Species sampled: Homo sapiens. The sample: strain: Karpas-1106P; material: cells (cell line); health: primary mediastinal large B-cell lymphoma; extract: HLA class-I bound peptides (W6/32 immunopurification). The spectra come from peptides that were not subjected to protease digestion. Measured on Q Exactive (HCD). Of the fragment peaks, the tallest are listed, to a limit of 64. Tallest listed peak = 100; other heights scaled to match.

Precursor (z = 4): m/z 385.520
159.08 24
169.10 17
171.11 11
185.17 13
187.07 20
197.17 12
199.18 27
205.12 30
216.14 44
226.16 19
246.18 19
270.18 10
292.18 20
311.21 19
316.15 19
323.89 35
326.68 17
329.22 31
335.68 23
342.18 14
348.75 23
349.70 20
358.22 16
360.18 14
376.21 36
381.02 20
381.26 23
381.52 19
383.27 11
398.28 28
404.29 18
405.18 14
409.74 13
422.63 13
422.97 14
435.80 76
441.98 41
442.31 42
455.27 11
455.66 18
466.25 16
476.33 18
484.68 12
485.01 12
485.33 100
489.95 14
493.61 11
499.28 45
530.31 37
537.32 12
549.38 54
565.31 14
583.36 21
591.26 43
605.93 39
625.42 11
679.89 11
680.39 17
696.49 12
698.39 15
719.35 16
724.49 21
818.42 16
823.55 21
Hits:
1. SKILKVIRKNLVK	low, 50%
2. SKILKVIRKNIVK	low, 50%
Mass alone cannot separate the I and L versions.
Measured neutral mass: 1538.051 Da
Peaks accounted for (first sequence):
485.33,y(8)++
435.80,y(7)++
549.38,y(9)++
216.14,b(2)
441.98,y(11)+++
605.93,y(10)++
323.89,y(8)+++
329.22,b(3)
381.26,precursor-NH3++++
381.02,precursor-H2O++++
311.21,b(3)-H2O
246.18,y(2)
381.52,precursor-NH3++++ isotope
404.29,y(10)+++
485.01,y(12)+++ isotope
484.68,y(12)+++
383.27,b(7)-NH3++